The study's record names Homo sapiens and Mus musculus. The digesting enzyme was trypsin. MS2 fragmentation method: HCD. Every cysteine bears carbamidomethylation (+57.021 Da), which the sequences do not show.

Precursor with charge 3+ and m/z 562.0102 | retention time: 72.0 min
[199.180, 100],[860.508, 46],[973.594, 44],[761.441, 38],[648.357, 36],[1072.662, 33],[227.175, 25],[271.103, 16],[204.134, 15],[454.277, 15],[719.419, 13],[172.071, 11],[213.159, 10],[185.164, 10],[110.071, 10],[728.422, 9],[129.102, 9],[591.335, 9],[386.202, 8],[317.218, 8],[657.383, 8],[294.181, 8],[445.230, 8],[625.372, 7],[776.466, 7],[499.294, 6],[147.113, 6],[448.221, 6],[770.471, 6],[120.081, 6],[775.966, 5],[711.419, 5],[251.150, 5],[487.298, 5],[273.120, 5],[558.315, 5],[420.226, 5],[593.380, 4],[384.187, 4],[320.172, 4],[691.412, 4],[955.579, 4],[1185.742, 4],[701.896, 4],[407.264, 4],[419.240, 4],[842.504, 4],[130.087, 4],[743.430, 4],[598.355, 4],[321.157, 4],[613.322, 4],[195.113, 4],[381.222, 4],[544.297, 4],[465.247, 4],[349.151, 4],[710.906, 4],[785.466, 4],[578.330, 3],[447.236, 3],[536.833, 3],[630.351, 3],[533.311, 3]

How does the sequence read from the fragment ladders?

The precursor's neutral mass is 1683.009 Da, given m/z 562.0102 and charge 3+.

y series, read from the C-terminus, beginning at water plus a proton (19.018):
y1 147.113: +128.095 = K
y2 204.134: +57.021 = G
y3 317.218: +113.084 = L/I
y4 454.277: +137.059 = H
y5 591.335: +137.058 = H
y6 648.357: +57.022 = G
y7 761.441: +113.084 = L/I
y8 860.508: +99.067 = V
y9 973.594: +113.086 = L/I
y10 1072.662: +99.068 = V
y11 1185.742: +113.080 = L/I
From the end of the y ladder to the whole peptide (MH+): 498.27 = a gap of unknown composition

Result: [498.27]LVLVLGHHLGK, incomplete where a mass is shown. L = Leu or Ile.

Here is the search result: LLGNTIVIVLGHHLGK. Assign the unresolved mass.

LLGNT accounts for the 498.27 gap (calc. 498.280).
Calculated mass 1683.020 Da; observed 1683.009 Da.

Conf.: 90%
Matched peaks: y1 = 147.113, y2 = 204.134, y3 = 317.218, y4 = 454.277, y5 = 591.335, y6 = 648.357, y7 = 761.441, y7++ = 381.222, y8 = 860.508, y9 = 973.594, y9++ = 487.298, y10 = 1072.662, y10++ = 536.833, y11 = 1185.742, y11++ = 593.380, b2 = 227.175, y1-H2O = 129.102, y1-NH3 = 130.087, a2 = 199.180, internal-GN = 172.071, internal-IV-CO = 185.164, internal-IV = 213.159, internal-HL = 251.150, internal-GNT = 273.120, internal-LGNT = 386.202, internal-LGHH = 445.230, imm(H) = 110.071